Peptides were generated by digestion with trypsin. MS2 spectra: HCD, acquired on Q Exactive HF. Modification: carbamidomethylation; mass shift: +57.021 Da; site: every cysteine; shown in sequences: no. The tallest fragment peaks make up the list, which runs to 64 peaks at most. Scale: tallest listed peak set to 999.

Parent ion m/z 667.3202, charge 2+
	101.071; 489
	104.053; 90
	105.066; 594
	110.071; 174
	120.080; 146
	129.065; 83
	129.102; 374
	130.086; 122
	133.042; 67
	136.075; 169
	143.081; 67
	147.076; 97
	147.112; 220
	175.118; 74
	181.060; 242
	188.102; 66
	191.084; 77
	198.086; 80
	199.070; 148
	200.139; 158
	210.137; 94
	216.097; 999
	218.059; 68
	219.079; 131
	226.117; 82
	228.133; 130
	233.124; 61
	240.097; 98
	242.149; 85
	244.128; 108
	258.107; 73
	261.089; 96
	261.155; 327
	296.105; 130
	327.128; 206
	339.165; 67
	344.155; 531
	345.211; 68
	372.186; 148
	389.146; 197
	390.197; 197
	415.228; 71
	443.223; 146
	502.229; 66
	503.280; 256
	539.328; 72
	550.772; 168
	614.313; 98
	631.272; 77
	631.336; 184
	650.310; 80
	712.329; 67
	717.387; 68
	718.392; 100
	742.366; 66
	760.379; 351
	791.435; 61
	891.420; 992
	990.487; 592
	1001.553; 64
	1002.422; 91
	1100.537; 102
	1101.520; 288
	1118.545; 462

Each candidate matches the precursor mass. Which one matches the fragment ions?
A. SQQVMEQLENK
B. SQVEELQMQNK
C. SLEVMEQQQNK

It's A: SQQVMEQLENK. b and y ion matches: 12 for A, 4 for B and 2 for C.

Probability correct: 99%
Explained peaks: [(147.112, "y1"), (261.155, "y2"), (390.197, "y3"), (503.280, "y4"), (631.336, "y5"), (760.379, "y6"), (891.420, "y7"), (990.487, "y8"), (1118.545, "y9"), (216.097, "b2"), (344.155, "b3"), (443.223, "b4"), (129.102, "y1-H2O"), (130.086, "y1-NH3"), (244.128, "y2-NH3"), (372.186, "y3-H2O"), (614.313, "y5-NH3"), (742.366, "y6-H2O"), (1100.537, "y9-H2O"), (1101.520, "y9-NH3"), (550.772, "y9-H2O++"), (198.086, "b2-H2O"), (199.070, "b2-NH3"), (327.128, "b3-NH3"), (188.102, "a2"), (415.228, "a4"), (200.139, "QV-CO internal"), (228.133, "QV internal"), (240.097, "EQ-H2O internal"), (242.149, "QL internal"), (258.107, "EQ internal"), (261.089, "ME internal"), (389.146, "MEQ internal"), (502.229, "MEQL internal"), (101.071, "imm Q"), (104.053, "imm M")]